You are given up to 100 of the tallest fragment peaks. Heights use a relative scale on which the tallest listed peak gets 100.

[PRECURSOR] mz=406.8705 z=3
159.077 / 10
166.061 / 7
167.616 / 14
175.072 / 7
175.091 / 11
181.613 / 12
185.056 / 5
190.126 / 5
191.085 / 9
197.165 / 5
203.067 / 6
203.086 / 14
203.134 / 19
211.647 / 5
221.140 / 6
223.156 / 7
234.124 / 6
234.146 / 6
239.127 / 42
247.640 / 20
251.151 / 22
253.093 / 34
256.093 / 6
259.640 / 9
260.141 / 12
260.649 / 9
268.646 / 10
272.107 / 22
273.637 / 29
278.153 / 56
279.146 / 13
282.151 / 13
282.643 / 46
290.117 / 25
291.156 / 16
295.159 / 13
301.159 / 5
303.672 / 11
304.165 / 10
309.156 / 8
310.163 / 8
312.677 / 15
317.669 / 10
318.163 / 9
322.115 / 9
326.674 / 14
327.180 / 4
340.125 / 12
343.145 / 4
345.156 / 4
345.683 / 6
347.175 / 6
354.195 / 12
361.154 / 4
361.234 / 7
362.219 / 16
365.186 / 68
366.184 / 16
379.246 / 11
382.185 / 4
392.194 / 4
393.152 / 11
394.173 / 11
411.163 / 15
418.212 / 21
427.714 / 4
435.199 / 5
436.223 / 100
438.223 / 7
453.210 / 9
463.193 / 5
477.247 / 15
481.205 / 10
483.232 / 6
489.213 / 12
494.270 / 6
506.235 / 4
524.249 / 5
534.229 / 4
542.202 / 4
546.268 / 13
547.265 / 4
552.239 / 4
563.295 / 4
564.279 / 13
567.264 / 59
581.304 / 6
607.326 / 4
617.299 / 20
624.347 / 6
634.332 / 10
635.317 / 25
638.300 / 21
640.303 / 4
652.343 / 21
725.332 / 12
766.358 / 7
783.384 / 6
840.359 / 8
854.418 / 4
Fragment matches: 278.15 y2, 365.19 y3, 436.22 y4, 567.26 y5, 638.30 y6, 725.33 y7, 840.36 y8, 489.21 y9^2, 379.25 b3, 190.13 b3^2, 494.27 b4, 247.64 b4^2, 581.30 b5, 291.16 b5^2, 652.34 b6, 326.67 b6^2, 783.38 b7, 392.19 b7^2, 854.42 b8, 427.71 b8^2, 260.14 y2-H2O, 347.18 y3-H2O, 418.21 y4-H2O, 361.23 b3-H2O, 362.22 b3-NH3, 181.61 b3-NH3^2, 477.25 b4-NH3, 239.13 b4-NH3^2, 563.30 b5-H2O, 564.28 b5-NH3, 282.15 b5-H2O^2, 282.64 b5-NH3^2, 634.33 b6-H2O, 635.32 b6-NH3, 317.67 b6-H2O^2, 318.16 b6-NH3^2, 766.36 b7-NH3, 624.35 a6, 159.08 internal SA, 175.07 internal DS-CO, 175.09 internal AM-CO, 185.06 internal DS-H2O, 203.07 internal DS, 203.09 internal AM, 223.16 internal IH-CO, 251.15 internal IH, 253.09 internal HD, 272.11 internal SAM-H2O, 290.12 internal SAM, 322.12 internal HDS-H2O, 340.13 internal HDS, 361.15 internal SAMA, 411.16 internal HDSA, 453.21 internal IHDS
Possible sequences:
* KIHDSAMASMK (99%)
Mods: none
Precursor mass error: +0.0 ppm
Explained intensity: 71%
Protein: Bacterial extracellular solute-binding protein, family 7 (SPO2573, Q5LQB9)
Precursor neutral mass: 1217.590 Da
Order not shown by the fragments: K1-I2, M10-K11

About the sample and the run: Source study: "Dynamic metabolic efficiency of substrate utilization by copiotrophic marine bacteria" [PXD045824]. Species listed for the study: Alteromonas macleodii and Ruegeria pomeroyi DSS-3. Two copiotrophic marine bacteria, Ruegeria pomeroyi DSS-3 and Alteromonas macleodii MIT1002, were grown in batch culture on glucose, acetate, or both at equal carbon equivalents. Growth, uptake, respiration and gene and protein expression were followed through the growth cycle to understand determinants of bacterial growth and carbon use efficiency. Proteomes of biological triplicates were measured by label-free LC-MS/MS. Sample conditions: strain: DSS-3; material: cells; medium: acetate. Enzyme: trypsin. Instrument of acquisition: Orbitrap Fusion.